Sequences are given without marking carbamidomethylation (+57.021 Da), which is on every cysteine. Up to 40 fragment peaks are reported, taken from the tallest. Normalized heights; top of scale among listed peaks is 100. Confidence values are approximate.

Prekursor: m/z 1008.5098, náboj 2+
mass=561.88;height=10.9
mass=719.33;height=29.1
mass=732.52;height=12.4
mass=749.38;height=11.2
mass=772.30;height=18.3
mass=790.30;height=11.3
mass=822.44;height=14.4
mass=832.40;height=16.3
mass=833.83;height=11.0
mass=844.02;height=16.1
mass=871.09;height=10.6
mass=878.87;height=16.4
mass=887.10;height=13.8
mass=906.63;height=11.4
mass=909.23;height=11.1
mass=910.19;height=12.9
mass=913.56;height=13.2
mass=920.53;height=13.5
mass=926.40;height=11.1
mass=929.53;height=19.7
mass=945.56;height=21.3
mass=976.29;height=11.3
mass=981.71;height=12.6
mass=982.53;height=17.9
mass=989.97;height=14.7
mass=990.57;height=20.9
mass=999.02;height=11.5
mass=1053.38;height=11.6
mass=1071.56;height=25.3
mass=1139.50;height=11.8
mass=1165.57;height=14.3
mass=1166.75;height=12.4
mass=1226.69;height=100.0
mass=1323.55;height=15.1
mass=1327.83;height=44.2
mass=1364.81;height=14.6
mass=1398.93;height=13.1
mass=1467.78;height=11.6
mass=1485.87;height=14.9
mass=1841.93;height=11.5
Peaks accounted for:
719.33	y_6
832.40	y_7 +I
945.56	y_8 +L
1226.69	y_11 +PAL
1327.83	y_12 +T
1398.93	y_13 +A
1485.87	y_14 +S
822.44	y_16 2+ +GT
790.30	b_9
1071.56	b_12 +PAL
1841.93	b_19
1467.78	y_14-H2O
906.63	y_18-H2O 2+
772.30	b_9-H2O
Suggested sequence: ADSVGTSATPALLISDENVR
Probability: 0.99
Competing matches: nothing close
Modifications: none
Elemental formula: C84H142N24O33
Error: -6.0 ppm
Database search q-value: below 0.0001
Source protein: Uncharacterized protein (AB1Y20_007675, A0AB34IW25)
Position in protein: 705-724
Residues the ladder does not order: A1-V4, G5-T6, P10-L12, S15-V19

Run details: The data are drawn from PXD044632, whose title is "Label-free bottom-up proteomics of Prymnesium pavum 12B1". The biological source of the sample is Prymnesium parvum. Conditions of this sample: strain: 12B1; material: lyophilized cell pellet; extract: tryptic peptides (urea/SDS lysate). Proteolysis: trypsin. Spectra were acquired by CID fragmentation; the instrument was Orbitrap Fusion. Fragment tolerance: 0.5 m/z.